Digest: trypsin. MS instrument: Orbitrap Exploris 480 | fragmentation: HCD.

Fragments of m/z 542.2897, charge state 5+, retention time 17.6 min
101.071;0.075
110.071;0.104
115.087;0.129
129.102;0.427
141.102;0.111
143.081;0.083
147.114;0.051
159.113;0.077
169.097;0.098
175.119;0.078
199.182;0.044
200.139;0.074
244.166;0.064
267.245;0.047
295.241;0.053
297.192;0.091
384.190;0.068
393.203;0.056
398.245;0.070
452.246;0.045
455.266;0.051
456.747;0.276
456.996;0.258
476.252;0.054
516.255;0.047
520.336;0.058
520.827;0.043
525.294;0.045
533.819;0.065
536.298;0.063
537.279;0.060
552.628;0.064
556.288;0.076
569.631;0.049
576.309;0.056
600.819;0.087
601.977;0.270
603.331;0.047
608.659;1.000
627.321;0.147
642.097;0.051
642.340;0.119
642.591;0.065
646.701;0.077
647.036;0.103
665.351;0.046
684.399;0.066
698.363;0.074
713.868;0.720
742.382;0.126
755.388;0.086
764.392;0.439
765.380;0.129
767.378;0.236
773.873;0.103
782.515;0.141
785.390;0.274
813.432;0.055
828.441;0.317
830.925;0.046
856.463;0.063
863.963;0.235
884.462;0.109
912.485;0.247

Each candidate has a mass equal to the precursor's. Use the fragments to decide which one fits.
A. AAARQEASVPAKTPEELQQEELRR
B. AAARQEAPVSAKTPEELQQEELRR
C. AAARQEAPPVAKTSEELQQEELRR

A, i.e. AAARQEASVPAKTPEELQQEELRR. Matched b and y fragment ions: 20 for A, 15 for B and 8 for C.

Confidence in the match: 0.99
Annotated peaks: 101.071 (Imm-Q), 115.087 (a2+), 141.102 (int PA-CO), 143.081 (b2+), 169.097 (int PA), 175.119 (y1+), 200.139 (int AK), 297.192 (int PAK), 384.190 (b8-H2O++), 393.203 (b8++), 476.252 (y11+++), 536.298 (y8++), 552.628 (y13+++), 576.309 (y14+++), 600.819 (y9++), 608.659 (y15+++), 627.321 (b6+), 665.351 (y10++), 698.363 (b7+), 713.868 (y11++), 755.388 (b21+++), 764.392 (y12++), 767.378 (b8-H2O+), 785.390 (b8+), 813.432 (y6-NH3+), 828.441 (y13++), 856.463 (a9+), 863.963 (y14++), 884.462 (b9+), 912.485 (y15++)